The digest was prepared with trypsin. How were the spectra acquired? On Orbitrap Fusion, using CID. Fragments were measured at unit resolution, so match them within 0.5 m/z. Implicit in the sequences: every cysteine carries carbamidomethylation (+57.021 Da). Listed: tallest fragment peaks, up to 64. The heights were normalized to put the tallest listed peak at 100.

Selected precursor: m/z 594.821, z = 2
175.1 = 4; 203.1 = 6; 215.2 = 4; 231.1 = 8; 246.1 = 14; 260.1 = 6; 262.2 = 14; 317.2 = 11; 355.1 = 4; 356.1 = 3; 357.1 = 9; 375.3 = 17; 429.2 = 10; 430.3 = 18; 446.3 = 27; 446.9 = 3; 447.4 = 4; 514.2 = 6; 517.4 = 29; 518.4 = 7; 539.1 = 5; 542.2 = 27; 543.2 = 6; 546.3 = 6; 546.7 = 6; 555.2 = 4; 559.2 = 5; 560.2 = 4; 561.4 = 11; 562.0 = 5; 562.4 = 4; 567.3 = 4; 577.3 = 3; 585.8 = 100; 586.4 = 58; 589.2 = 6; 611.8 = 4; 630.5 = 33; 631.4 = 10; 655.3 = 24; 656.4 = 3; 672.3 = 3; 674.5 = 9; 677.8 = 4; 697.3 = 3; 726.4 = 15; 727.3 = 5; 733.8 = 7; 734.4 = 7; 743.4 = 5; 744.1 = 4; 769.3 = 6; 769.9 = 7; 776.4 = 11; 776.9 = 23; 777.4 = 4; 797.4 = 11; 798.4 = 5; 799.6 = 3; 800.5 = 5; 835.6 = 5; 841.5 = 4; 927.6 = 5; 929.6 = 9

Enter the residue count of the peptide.
11 residues in total.

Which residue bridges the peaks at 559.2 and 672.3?
That is a gap of 113.1, so it matches leucine or isoleucine (L/I) (residue mass 113.1).

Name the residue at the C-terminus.
Arginine (R).

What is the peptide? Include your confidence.
QMEGLLAALSR
Match probability: 0.99
Also possible: none found

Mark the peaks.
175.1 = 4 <y1>; 203.1 = 6 <?>; 215.2 = 4 <?>; 231.1 = 8 <?>; 246.1 = 14 <?>; 260.1 = 6 <b2>; 262.2 = 14 <y2>; 317.2 = 11 <?>; 355.1 = 4 <?>; 356.1 = 3 <?>; 357.1 = 9 <?>; 375.3 = 17 <y3>; 429.2 = 10 <b4-NH3>; 430.3 = 18 <?>; 446.3 = 27 <y4 or b4>; 446.9 = 3 <?>; 447.4 = 4 <?>; 514.2 = 6 <?>; 517.4 = 29 <y5>; 518.4 = 7 <y5 isotope>; 539.1 = 5 <?>; 542.2 = 27 <b5-NH3>; 543.2 = 6 <b5-NH3 isotope>; 546.3 = 6 <?>; 546.7 = 6 <?>; 555.2 = 4 <?>; 559.2 = 5 <b5>; 560.2 = 4 <?>; 561.4 = 11 <?>; 562.0 = 5 <?>; 562.4 = 4 <?>; 567.3 = 4 <?>; 577.3 = 3 <?>; 585.8 = 100 <prec-H2O++>; 586.4 = 58 <?>; 589.2 = 6 <?>; 611.8 = 4 <?>; 630.5 = 33 <y6>; 631.4 = 10 <y6 isotope>; 655.3 = 24 <b6-NH3>; 656.4 = 3 <b6-NH3 isotope>; 672.3 = 3 <b6>; 674.5 = 9 <?>; 677.8 = 4 <?>; 697.3 = 3 <?>; 726.4 = 15 <b7-NH3>; 727.3 = 5 <b7-NH3 isotope>; 733.8 = 7 <?>; 734.4 = 7 <?>; 743.4 = 5 <?>; 744.1 = 4 <?>; 769.3 = 6 <?>; 769.9 = 7 <?>; 776.4 = 11 <?>; 776.9 = 23 <?>; 777.4 = 4 <?>; 797.4 = 11 <b8-NH3>; 798.4 = 5 <b8-NH3 isotope>; 799.6 = 3 <?>; 800.5 = 5 <y8>; 835.6 = 5 <?>; 841.5 = 4 <?>; 927.6 = 5 <b9>; 929.6 = 9 <y9>

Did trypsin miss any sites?
The peptide contains none.